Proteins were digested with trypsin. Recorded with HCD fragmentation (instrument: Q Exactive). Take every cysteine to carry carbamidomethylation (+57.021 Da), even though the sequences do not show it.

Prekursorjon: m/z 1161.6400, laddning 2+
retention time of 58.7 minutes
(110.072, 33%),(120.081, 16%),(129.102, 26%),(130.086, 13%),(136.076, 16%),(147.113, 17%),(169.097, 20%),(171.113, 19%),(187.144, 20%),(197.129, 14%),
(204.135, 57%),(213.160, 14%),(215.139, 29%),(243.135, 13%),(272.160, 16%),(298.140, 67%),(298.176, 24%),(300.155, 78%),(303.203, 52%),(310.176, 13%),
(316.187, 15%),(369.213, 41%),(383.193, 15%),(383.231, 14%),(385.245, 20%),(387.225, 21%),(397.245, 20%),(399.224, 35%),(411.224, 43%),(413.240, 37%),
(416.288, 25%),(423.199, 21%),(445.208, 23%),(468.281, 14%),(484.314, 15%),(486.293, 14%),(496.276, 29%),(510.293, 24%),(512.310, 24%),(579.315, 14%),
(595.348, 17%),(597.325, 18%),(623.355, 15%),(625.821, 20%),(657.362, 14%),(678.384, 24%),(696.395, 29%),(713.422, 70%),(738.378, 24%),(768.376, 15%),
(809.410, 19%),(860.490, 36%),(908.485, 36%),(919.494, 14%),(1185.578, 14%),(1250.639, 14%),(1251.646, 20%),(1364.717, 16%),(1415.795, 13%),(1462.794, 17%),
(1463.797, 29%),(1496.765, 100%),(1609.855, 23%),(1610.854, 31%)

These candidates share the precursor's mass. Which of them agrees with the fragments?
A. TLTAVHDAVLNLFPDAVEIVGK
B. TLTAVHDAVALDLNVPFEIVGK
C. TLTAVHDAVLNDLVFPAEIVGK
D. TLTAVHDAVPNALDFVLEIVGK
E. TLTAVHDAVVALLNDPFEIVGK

C, sequence TLTAVHDAVLNDLVFPAEIVGK.

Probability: 99%
Assignments: [(147.11, "y(1)"), (204.14, "y(2)"), (303.20, "y(3)"), (416.29, "y(4)"), (713.42, "y(7)"), (860.49, "y(8)"), (215.14, "b(2)"), (316.19, "b(3)"), (387.23, "b(4)"), (486.29, "b(5)"), (623.36, "b(6)"), (738.38, "b(7)"), (809.41, "b(8)"), (908.49, "b(9)"), (1250.64, "b(12)"), (625.82, "b(12)²⁺"), (1462.79, "b(14)"), (1609.86, "b(15)"), (129.10, "y(1)-H2O"), (130.09, "y(1)-NH3"), (696.40, "y(7)-NH3"), (197.13, "b(2)-H2O"), (298.18, "b(3)-H2O"), (369.21, "b(4)-H2O"), (468.28, "b(5)-H2O"), (187.14, "a(2)"), (169.10, "internal PA"), (171.11, "internal AV"), (213.16, "internal VL"), (243.14, "internal EI"), (272.16, "internal TAV"), (298.14, "internal PAE"), (385.25, "internal LTAV"), (399.22, "internal DAVL"), (411.22, "internal PAEI"), (413.24, "internal AEIV"), (423.20, "internal AVHD"), (445.21, "internal FPAE"), (510.29, "internal PAEIV"), (110.07, "immonium H"), (120.08, "immonium F"), (1251.65, "b(12) isotope"), (1463.80, "b(14) isotope"), (1610.85, "b(15) isotope")]